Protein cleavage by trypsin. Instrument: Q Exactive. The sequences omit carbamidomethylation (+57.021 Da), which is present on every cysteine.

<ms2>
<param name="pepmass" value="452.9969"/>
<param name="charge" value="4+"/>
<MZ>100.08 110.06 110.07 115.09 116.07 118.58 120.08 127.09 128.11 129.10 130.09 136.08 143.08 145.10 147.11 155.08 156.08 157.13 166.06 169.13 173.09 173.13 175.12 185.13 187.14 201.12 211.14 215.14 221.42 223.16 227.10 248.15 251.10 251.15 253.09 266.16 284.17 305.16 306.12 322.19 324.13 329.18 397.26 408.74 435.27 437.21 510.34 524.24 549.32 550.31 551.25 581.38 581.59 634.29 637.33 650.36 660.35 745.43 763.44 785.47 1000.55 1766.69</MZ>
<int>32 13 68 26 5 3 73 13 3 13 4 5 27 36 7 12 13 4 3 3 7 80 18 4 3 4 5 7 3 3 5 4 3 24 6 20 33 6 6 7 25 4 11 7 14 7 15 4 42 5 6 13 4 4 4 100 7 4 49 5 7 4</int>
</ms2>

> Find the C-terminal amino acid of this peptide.
Lysine, symbol K.

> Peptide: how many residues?
Residue count: 17.

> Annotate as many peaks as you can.
| m/z | ion |
|---|---|
| 147.11 | y1+ |
| 284.17 | y2+ |
| 397.26 | y3+ |
| 510.34 | y4+ |
| 581.38 | y5+ |
| 785.47 | y7+ |
| 1000.55 | y9+ |
| 173.09 | b2+ |
| 129.10 | y1-H2O+ |
| 130.09 | y1-NH3+ |
| 266.16 | y2-H2O+ |
| 155.08 | b2-H2O+ |
| 145.10 | a2+ |
| 324.13 | int(ADH) |
| 329.18 | int(LNT) |
| 435.27 | int(ALIH) |
| 437.21 | int(IADH) |
| 110.07 | imm. H |
| 120.08 | imm. F |

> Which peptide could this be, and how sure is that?
ATSIADHLNTGFALIHK (confidence 99%)

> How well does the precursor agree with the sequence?
The error is +0.2 ppm relative to the theoretical m/z of 452.9968.